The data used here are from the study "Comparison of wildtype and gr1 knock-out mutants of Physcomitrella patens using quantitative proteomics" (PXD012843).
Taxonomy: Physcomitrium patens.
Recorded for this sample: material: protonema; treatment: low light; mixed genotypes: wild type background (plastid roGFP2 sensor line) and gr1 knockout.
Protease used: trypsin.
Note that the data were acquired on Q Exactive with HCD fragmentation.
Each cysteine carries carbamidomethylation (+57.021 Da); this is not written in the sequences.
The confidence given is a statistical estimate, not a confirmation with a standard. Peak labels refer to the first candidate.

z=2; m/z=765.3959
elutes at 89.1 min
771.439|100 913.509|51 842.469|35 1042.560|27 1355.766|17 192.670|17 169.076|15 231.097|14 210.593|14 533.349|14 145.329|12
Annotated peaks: 771.439 y7, 842.469 y8 +A, 913.509 y9 +A, 1042.560 y10 +E, 231.097 TE internal
Plausible peptides:
#1 ASVTEEAAPSTIRPT: strong, 90%
Chemical formula: C64H108N18O25
Calculated mass: 1528.7733 Da
Explained intensity: 72%
Cleavages seen: 4 of 14
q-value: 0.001
Protein's organism: Physcomitrium patens
Cleavage: one end was not made by the enzyme
Order not shown by the fragments: A1-E5, P9-T15